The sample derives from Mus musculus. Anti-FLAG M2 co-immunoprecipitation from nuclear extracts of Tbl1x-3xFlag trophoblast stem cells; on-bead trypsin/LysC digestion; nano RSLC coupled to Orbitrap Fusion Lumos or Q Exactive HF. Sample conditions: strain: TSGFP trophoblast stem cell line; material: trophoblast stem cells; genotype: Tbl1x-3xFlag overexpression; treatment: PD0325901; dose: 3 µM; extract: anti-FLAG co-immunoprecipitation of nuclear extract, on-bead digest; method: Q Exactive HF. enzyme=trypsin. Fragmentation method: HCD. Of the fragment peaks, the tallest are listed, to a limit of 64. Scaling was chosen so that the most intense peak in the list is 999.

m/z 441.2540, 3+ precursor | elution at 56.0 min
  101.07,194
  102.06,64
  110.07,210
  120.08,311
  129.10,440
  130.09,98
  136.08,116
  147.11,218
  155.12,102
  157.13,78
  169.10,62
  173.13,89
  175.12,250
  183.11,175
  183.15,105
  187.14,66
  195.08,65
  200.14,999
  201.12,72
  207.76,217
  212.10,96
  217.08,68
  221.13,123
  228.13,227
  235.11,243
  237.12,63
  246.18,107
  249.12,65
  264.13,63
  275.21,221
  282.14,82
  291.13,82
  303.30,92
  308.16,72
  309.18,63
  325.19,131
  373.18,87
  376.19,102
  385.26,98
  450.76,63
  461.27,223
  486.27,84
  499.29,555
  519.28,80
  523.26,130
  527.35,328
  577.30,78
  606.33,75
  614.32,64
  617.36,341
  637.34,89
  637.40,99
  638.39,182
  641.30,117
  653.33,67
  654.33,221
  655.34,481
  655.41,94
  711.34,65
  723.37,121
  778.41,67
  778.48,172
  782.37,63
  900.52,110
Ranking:
1. NPLPPSVGVADKK 0.99
Monoisotopic mass: 1320.7402 Da
Mass error: +0.0 ppm
Explained intensity: 31%
Cleavages seen: 8 of 12
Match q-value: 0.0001
Protein match: SERPINE1 mRNA-binding protein 1 (Serbp1, Q9CY58)
Protein positions: 80-92
Order not fixed by the main ion series: N1-P2, P5-S6, G8-V9, A10-D11
Labelled peaks: 499.29 y10++, 129.10 y1-H2O+, 617.36 y6+, 228.13 GVA internal, 461.27 y4+, 275.21 y2+, 147.11 y1+, 325.19 b3+, 900.52 y9+, 130.09 y1-NH3+, 212.10 b2+, 282.14 PPS internal, 606.33 b6+, 308.16 b3-NH3+, 195.08 b2-NH3+, 264.13 PPS-H2O internal, 450.76 y9++, 309.18 y6++